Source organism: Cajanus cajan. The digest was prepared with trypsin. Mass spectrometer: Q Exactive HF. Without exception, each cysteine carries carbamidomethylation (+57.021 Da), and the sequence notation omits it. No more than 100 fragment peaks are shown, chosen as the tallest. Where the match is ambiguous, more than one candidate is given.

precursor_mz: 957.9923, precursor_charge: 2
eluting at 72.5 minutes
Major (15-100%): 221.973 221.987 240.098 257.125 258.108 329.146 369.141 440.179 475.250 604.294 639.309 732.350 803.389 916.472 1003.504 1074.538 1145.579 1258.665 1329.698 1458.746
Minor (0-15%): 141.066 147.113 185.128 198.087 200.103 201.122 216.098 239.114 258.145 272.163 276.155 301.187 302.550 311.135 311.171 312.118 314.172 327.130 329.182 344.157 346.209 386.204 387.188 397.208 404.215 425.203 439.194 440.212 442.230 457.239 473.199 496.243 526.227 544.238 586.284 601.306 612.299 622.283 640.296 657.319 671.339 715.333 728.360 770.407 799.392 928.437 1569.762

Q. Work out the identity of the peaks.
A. y1 at 147.113, y2 at 276.155, y3 at 404.215, y4 at 475.250, y5 at 604.294, y6 at 732.350, y7 at 803.389, y8 at 916.472, y9 at 1003.504, y10 at 1074.538, y11 at 1145.579, y12 at 1258.665, y13 at 1329.698, y14 at 1458.746, b2 at 201.122, b3 at 329.182, b4 at 457.239, b5 at 586.284, b6 at 657.319, b7 at 770.407, y2-H2O at 258.145, y3-H2O at 386.204, y3-NH3 at 387.188, y15-NH3 at 1569.762, b3-H2O at 311.171, b4-NH3 at 440.212, b6-H2O at 639.309, b6-NH3 at 640.296, a3 at 301.187, int(AL) at 185.128, int(SQ-H2O) at 198.087, int(AQ) at 200.103, int(SQ) at 216.098, int(QE-H2O) at 240.098, int(QQ) at 257.125, int(QE) at 258.108, int(ASL) at 272.163, int(QEA-H2O) at 311.135, int(EAL) at 314.172, int(QEA) at 329.146, int(SQQ) at 344.157, int(QEAL) at 442.230, int(SQQE) at 473.199

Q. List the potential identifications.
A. LSQQEALAASLAQEAQEK (99%)

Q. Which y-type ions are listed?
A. y1, y2, y3, y4, y5, y6, y7, y8, y9, y10, y11, y12, y13 and y14.